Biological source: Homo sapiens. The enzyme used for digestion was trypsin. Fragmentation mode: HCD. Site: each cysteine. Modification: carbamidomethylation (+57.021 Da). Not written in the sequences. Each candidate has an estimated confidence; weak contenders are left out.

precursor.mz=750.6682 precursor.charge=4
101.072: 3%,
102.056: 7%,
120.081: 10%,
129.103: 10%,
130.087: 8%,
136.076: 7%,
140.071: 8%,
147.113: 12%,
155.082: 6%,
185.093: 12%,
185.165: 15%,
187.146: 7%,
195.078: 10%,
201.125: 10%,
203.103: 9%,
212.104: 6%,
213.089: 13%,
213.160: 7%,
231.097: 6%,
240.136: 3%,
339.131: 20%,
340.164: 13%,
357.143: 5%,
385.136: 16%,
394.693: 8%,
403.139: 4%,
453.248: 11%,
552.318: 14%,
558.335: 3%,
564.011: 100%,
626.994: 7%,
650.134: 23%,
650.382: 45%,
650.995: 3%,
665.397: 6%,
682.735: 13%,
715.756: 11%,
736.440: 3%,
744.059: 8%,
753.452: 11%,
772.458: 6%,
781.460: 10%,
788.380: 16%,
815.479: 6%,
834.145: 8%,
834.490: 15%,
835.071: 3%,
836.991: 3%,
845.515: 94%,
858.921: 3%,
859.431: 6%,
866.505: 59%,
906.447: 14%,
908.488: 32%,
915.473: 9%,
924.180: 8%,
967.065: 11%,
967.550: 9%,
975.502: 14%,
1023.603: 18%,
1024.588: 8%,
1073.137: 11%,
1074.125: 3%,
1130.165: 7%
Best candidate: ETGDPGGQLVLAGDPRQLGPVLRSPLTQK
Confidence: 0.90
PTMs: none
Calculated monoisotopic mass: 2998.6200 Da
Precursor mass error: +7.9 ppm
Cleavages seen: 9 of 28
Organism: Homo sapiens
Neutral mass: 2998.644 Da
Order taken from the database: E1-T2, G3-D4, G6-Q8, A12-D14, P15-Q28
Ions assigned: y1 at 147.113, y15++ at 845.515, y15+++ at 564.011, y18++ at 967.065, y19++ at 1023.603, y19+++ at 682.735, y20++ at 1073.137, y20+++ at 715.756, y21+++ at 753.452, y24+++ at 834.145, y25+++ at 866.505, b2 at 231.097, b4 at 403.139, y1-H2O at 129.103, y1-NH3 at 130.087, y15-NH3++ at 836.991, b2-H2O at 213.089, b4-H2O at 385.136, a1 at 102.056, a2 at 203.103, PG internal at 155.082, SP internal at 185.093, LV-CO internal at 185.165, PGG internal at 212.104, LV internal at 213.160, PGGQ internal at 340.164, PGGQL internal at 453.248, PGGQLV internal at 552.318, immonium Q at 101.072